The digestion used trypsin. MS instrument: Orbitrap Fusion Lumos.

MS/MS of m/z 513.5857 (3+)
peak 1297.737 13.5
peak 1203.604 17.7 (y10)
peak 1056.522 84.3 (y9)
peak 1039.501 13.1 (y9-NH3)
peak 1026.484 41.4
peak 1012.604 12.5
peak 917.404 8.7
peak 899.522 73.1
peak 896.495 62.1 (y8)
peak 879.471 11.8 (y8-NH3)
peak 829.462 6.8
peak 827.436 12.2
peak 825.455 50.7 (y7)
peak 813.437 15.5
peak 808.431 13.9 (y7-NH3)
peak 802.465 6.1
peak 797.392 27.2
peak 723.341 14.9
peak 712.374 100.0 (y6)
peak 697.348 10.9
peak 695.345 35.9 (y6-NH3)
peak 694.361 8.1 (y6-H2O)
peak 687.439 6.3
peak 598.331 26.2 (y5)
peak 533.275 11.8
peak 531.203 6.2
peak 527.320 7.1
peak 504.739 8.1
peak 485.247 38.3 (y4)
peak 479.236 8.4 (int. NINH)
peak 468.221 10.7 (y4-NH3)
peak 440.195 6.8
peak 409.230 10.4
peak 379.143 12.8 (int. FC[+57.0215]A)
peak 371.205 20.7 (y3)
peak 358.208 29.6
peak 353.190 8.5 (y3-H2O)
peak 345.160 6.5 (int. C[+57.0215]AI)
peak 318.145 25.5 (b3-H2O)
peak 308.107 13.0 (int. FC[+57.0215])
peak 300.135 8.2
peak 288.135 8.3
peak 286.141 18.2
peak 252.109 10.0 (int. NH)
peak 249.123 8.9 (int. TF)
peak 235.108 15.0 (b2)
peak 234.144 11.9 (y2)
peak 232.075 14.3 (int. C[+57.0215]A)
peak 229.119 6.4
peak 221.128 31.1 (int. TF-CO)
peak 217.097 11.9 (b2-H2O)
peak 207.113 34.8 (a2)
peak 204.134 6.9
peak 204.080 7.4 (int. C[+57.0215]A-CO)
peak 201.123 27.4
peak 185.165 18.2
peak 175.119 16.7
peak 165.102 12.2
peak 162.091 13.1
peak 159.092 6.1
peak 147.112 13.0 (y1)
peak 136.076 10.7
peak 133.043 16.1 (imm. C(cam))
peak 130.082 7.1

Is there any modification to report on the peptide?
Affirmative: carbamidomethylation on C5.

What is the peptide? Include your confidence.
FSTFC[+57.0215]AININHSK (0.99)

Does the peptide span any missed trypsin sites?
None.